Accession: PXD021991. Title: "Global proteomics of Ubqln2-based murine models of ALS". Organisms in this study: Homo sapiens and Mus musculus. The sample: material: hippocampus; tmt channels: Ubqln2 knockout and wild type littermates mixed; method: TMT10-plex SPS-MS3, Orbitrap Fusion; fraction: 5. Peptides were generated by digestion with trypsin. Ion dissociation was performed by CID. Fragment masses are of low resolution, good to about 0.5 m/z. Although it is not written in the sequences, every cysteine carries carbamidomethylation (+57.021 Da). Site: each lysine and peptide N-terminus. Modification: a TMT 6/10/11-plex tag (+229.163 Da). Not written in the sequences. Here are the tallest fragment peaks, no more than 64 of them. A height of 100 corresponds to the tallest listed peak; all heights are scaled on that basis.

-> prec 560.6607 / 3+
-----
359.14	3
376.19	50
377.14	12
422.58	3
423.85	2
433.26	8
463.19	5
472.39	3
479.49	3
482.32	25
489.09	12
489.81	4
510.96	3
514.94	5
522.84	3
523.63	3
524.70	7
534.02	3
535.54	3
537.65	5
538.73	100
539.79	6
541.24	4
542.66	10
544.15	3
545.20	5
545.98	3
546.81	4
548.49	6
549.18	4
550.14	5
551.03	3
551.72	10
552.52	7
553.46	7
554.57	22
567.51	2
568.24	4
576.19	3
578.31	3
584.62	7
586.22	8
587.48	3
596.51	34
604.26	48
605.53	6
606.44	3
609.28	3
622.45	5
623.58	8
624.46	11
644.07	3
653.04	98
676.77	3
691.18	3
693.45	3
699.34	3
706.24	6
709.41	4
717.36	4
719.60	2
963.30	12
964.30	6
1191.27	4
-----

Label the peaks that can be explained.
538.73 -> b7++ | 653.04 -> b9++ | 376.19 -> y1+ | 604.26 -> y3+ | 596.51 -> b8++ | 482.32 -> b6++ | 554.57 -> parent-H2O+++ | 489.09 -> y2+ | 963.30 -> b6+ | 586.22 -> y3-H2O+ | 964.30 -> b6+ iso1 | 706.24 -> b4+ | 717.36 -> y4+ | 699.34 -> y4-H2O+

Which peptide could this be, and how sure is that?
FTVEQEIDLK (almost certain, 99%)

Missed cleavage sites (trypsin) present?
None present.

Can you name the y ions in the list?
y1, y2, y3 and y4.